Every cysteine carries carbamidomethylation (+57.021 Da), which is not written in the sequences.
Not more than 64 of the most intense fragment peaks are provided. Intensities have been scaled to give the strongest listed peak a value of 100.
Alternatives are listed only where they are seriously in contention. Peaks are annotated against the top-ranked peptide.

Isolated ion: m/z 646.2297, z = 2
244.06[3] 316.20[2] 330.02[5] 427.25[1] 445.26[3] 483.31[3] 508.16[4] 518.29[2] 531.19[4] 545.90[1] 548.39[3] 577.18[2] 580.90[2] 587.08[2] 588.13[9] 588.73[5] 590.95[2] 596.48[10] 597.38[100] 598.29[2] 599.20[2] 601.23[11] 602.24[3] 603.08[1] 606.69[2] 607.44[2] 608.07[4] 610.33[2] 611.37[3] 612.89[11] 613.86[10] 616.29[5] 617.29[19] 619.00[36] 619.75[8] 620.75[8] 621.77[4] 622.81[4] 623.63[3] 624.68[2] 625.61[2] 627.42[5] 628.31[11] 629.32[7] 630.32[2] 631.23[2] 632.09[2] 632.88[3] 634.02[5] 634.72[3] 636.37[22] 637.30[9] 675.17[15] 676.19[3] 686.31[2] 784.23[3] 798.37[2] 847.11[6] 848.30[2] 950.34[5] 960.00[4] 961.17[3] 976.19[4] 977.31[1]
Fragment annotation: 244.06 y2, 508.16 y4, 675.17 y5, 847.11 y7, 976.19 y8, 316.20 b3, 445.26 b4, 617.29 b6, 784.23 b7, 577.18 y5-H3PO4, 686.31 b7-H3PO4, 950.34 b9-H3PO4, 597.38 prec-H3PO4²⁺, 676.19 y5+i, 848.30 y7+i, 977.31 y8+i
Putative IDs:
#1 TLTEGDS(ph)PS(ph)PQ 99%
Modified residues: phosphorylation on S7 and phosphorylation on S9; Calculated mass: 1290.4418 Da; Explained intensity: 41%; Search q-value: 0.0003; Protein match: Transmembrane ascorbate-dependent reductase CYB561 (Cyb561, Q60720); Measured neutral mass: 1290.445 Da

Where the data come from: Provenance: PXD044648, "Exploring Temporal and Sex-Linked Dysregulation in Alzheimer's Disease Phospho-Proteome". Taxonomy: Mus musculus. The sample was digested using trypsin. Instrument: LTQ Orbitrap Elite, CID. The fragment scans are low resolution (about ±0.5 m/z).